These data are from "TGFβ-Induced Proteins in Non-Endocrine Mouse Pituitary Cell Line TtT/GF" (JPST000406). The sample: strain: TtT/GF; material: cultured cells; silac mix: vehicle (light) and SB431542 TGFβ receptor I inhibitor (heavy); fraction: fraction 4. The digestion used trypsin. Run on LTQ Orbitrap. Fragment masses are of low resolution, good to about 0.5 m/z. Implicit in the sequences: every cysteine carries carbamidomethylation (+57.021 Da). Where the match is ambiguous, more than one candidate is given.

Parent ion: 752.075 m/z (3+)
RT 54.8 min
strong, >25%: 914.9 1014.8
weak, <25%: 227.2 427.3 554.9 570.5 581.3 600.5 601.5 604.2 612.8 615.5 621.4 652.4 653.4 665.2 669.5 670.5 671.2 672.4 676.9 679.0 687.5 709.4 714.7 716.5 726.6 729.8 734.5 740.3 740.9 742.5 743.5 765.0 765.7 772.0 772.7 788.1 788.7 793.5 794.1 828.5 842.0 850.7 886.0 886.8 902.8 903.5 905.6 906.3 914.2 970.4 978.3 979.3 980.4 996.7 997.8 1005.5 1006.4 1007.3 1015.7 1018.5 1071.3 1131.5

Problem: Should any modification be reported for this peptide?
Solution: Yes, namely a heavy SILAC label on K16 and a heavy SILAC label on R21.

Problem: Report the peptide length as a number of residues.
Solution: Residues: 21.

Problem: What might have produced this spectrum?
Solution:
* IIAEGANGPTTPEADK[Label:13C(6)]IFLER[Label:13C(6)] (prob. 99%)

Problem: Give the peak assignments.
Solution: 615.5 -> y10++; 669.5 -> b7; 676.9 -> y19+++; 716.5 -> y12++; 765.0 -> y13++; 793.5 -> y14++; 850.7 -> y15++; 886.0 -> y16++; 914.9 -> y17++; 979.3 -> y18++; 1006.4 -> y19-NH3++; 1014.8 -> y19++

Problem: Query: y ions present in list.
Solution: y10, y12, y13, y14, y15, y16, y17, y18 and y19.

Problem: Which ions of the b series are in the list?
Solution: b7.

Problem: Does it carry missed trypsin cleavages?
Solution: No missed cleavages.